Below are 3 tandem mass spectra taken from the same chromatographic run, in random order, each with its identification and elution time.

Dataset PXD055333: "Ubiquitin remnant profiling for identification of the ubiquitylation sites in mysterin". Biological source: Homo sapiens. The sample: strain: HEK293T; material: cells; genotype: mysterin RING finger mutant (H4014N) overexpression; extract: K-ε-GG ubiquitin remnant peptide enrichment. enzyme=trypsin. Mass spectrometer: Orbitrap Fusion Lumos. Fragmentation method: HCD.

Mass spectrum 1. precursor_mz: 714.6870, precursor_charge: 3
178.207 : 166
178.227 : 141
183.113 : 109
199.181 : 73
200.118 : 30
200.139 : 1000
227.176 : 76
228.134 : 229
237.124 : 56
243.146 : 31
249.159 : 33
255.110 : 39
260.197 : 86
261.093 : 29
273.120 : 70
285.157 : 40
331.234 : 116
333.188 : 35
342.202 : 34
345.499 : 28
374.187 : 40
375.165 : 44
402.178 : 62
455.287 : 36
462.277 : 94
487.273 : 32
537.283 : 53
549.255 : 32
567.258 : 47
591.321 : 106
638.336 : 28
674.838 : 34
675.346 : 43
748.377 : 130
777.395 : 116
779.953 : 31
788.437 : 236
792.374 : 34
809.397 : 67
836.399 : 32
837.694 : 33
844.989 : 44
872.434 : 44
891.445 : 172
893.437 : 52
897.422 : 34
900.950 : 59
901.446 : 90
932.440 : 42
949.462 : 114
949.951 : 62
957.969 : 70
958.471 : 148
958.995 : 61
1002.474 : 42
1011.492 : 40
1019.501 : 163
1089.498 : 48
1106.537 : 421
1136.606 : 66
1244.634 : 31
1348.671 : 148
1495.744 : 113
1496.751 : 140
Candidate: NIGNTFFK(gg)SQNWEMAIK
Estimated confidence: 99%
Not ruled out: nothing close
Identified fragments: 260.197 (y(2)), 331.234 (y(3)), 462.277 (y(4)), 591.321 (y(5)), 777.395 (y(6)), 891.445 (y(7)), 1019.501 (y(8)), 1106.537 (y(9)), 1348.671 (y(10)), 674.838 (y(10)++), 1495.744 (y(11)), 748.377 (y(11)++), 872.434 (y(13)++), 957.969 (y(15)++), 228.134 (b(2)), 285.157 (b(3)), 1002.474 (y(8)-NH3), 1089.498 (y(9)-NH3), 949.462 (y(15)-NH3++), 897.422 (b(14)-H2O++), 200.139 (a(2)), 255.110 (internal GNT-H2O), 261.093 (internal EM), 273.120 (internal GNT), 537.283 (internal FFK(gg)), 638.336 (internal TFFK(gg)), 958.471 (y(15)++ isotope), 1496.751 (y(11) isotope)
Retention time: 78.5 min

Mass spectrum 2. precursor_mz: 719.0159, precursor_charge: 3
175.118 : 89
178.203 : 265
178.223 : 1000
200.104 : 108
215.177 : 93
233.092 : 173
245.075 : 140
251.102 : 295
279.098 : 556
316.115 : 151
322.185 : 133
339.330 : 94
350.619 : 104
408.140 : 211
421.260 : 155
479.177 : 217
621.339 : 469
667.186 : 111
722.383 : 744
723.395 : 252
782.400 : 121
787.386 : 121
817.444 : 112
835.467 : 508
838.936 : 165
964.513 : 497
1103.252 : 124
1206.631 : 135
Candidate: YDEALENNK(gg)ELTAEVFR
Estimated confidence: 99%
Not ruled out: nothing close
Identified fragments: 175.118 (y(1)), 322.185 (y(2)), 421.260 (y(3)), 621.339 (y(5)), 722.383 (y(6)), 835.467 (y(7)), 964.513 (y(8)), 1206.631 (y(9)), 782.400 (y(12)++), 838.936 (y(13)++), 279.098 (b(2)), 408.140 (b(3)), 479.177 (b(4)), 817.444 (y(7)-H2O), 251.102 (a(2)), 245.075 (internal DE), 316.115 (internal DEA)
Retention time: 70.0 min

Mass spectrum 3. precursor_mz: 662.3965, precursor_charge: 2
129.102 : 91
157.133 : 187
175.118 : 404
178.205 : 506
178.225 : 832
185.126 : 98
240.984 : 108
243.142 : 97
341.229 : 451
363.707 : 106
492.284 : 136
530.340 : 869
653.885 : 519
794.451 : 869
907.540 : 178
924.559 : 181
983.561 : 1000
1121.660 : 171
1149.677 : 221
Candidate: AIRPQIDLK(gg)R
Estimated confidence: 99%
Not ruled out: nothing close
Identified fragments: 175.118 (y(1)), 530.340 (y(3)), 983.561 (y(7)), 492.284 (y(7)++), 185.126 (b(2)), 341.229 (b(3)), 794.451 (b(7)), 907.540 (b(8)), 1149.677 (b(9)), 1121.660 (y(8)-H2O), 157.133 (a(2)), 653.885 (parent-NH3++)
Retention time: 45.1 min